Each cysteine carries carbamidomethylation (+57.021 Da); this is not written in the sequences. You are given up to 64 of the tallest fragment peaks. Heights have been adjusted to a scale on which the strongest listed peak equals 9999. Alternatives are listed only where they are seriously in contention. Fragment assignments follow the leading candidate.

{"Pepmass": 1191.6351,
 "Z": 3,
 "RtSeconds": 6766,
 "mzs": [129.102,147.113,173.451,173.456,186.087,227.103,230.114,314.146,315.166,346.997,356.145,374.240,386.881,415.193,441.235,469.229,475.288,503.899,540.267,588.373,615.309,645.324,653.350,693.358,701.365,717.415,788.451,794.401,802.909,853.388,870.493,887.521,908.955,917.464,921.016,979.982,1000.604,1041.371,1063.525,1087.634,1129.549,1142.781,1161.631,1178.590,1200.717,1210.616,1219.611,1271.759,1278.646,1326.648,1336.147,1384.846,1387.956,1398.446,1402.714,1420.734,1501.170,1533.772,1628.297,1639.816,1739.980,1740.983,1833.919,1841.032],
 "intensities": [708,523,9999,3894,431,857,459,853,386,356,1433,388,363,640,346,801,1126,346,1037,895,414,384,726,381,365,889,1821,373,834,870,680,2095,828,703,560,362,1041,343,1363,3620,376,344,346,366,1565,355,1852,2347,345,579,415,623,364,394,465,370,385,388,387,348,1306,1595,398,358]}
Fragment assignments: y1 (147.113), y3 (374.240), y4 (475.288), y5 (588.373), y6 (717.415), y7 (788.451), y8 (887.521), y9 (1000.604), y10 (1087.634), y11 (1200.717), y12 (1271.759), y13 (1384.846), y16 (1739.980), y16++ (870.493), y17 (1841.032), y17++ (921.016), b6 (693.358), b7 (853.388), b9 (1063.525), b11 (1219.611), b14 (1533.772), b15++ (802.909), b17 (1833.919), b17++ (917.464), y1-H2O (129.102), b13-H2O++ (701.365), b15-NH3++ (794.401), b17-NH3++ (908.955), b24-NH3++ (1278.646), internal NA (186.087), internal PE (227.103), internal QT (230.114), internal NAQ (314.146), internal SIN (315.166), internal PEE (356.145), internal NAQT (415.193), internal PEEI (469.229), internal PEEIA (540.267), internal PEEIAI (653.350), y16 isotope (1740.983)
Proposed peptide: ELDVVHCPIGVSINAQTPEEIAISIVAELTQVK
Confidence: very strong
Elemental formula: C157H262N40O52S; Calculated mass: 3571.8808 Da; Precursor mass error: +0.8 ppm; Intensity explained: 63%; Bond coverage: 20 of 32; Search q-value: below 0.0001; Protein match: Xanthine dehydrogenase accessory protein (SMUL_2094, A0AA86AMZ2); Protein positions: 310-342; Taxon: Sulfurospirillum multivorans; Measured neutral mass: 3571.883 Da

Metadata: The study covers Sulfurospirillum multivorans and Sulfurospirillum cavolei NBRC 109482. Experimental condition: material: cells; extract: crude extract, short SDS gel cleanup. The protease here was trypsin. How were the spectra acquired? On Orbitrap Fusion, using HCD.